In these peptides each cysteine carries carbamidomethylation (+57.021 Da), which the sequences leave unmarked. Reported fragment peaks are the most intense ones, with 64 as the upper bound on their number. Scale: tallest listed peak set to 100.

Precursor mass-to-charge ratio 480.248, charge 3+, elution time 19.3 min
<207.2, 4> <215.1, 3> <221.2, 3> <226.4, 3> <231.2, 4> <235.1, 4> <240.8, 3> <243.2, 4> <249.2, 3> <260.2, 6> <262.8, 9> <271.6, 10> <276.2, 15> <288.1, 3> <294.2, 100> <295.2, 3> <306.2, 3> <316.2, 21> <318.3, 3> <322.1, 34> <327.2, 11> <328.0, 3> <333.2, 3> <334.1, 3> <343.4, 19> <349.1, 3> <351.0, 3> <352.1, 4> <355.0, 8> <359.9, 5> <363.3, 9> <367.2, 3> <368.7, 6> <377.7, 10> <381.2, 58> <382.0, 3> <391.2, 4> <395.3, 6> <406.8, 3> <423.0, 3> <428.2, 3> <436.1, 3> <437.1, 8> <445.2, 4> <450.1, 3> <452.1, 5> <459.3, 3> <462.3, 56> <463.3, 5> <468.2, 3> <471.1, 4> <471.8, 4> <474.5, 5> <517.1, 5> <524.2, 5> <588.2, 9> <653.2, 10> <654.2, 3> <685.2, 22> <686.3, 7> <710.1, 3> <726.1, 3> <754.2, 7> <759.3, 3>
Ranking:
* RHTEETPAGELAK (0.99)
Mods: none
Cleavages seen: 6 of 12
Protein's organism: Bacillus subtilis
Observed mass: 1437.722 Da
Peak labels:
262.8  b4++
294.2  b2+
327.2  b5++ or b9+++
343.4  y7++
377.7  b6++
517.1  y5+
524.2  b4+
588.2  y6+
653.2  b5+
654.2  b5+ iso1
685.2  y7+
686.3  y7+ iso1
754.2  b6+

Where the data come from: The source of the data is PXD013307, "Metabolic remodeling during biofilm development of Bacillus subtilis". Species: Bacillus subtilis subsp. subtilis NCIB 3610 = ATCC 6051 = DSM 10. Recorded for this sample: strain: NCIB 3610; material: pellicle biofilm cells; time: 28 h. Proteolysis was carried out with trypsin. Note that fragmentation was by HCD. Low-resolution MS/MS; allow 0.5 m/z on fragment masses.